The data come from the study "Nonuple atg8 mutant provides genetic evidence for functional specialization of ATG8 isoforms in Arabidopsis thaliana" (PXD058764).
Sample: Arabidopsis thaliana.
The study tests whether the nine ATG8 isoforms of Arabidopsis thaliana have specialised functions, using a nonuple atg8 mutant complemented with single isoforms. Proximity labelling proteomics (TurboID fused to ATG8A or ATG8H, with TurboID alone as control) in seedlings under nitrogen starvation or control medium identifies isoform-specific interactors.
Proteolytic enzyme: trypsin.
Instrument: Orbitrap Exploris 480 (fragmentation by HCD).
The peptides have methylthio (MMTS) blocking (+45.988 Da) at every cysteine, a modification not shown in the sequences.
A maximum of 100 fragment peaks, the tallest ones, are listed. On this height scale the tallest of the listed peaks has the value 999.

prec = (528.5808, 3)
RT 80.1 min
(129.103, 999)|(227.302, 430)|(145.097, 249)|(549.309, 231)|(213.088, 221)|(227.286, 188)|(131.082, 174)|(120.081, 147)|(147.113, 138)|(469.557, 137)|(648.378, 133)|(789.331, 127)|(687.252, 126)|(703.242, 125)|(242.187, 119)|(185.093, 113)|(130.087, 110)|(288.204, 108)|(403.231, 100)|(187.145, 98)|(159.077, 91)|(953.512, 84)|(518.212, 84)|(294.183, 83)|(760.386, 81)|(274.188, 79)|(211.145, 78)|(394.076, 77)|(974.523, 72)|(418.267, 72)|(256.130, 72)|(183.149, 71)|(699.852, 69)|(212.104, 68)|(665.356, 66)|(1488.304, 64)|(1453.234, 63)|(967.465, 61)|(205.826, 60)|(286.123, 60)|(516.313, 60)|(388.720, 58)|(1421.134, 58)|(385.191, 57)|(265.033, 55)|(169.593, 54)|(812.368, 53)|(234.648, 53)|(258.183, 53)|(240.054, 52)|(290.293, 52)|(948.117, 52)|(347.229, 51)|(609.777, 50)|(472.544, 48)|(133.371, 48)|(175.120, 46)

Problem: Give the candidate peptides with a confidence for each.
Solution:
  LPSACVGDM(ox)VMATVK (high, 99%)

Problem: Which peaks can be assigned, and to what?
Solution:
129.103  y1-H2O
549.309  y5
147.113  y1
648.378  y6
789.331  b8
130.087  y1-NH3
518.212  b5
211.145  b2
418.267  y4
183.149  a2
967.465  y9
347.229  y3

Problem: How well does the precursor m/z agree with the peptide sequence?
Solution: The theoretical value, m/z 528.5815, yields a relative error of -1.4 ppm.

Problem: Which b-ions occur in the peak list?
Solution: b2, b5 and b8.

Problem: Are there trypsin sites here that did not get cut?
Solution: It has none.